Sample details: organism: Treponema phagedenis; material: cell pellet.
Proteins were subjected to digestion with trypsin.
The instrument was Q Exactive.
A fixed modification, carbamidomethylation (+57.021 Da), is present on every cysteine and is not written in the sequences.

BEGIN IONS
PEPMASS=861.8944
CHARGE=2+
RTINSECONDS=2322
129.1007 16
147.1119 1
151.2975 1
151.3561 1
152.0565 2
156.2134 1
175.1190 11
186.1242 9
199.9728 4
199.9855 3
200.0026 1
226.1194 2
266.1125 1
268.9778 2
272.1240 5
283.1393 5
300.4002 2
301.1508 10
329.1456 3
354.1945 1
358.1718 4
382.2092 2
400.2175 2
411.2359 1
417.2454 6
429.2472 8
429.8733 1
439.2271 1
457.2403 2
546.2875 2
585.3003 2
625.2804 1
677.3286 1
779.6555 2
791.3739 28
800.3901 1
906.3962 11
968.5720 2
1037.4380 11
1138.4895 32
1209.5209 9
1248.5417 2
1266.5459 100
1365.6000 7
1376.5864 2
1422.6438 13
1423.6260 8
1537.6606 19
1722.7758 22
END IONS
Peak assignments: y1 +R 175.1190; y3 +LE 417.2454; y4 +E 546.2875; y5 +M 677.3286; y6 +N 791.3739; y7 +D 906.3962; y8 +M 1037.4380; y9 +T 1138.4895; y10 +A 1209.5209; y11 +G 1266.5459; y13 +GV 1422.6438; y14 +D 1537.6606; b2 +GK 186.1242; b3 +D 301.1508; b4 +G 358.1718; b5 +V 457.2403; b7 +GA 585.3003; y3-NH3 400.2175; y11-H2O 1248.5417; b3-H2O 283.1393; b5-H2O 439.2271; a5 429.2472; parent 1722.7758; int DGV 272.1240; int DGVG 329.1456
Candidates, best first:
1. GKDGVGATMDNMELER (99%)
PTMs: none | Elemental formula: C68H115N21O27S2 | Cleavages seen: 13 of 15 | Order taken from the database: G1-K2, L14-E15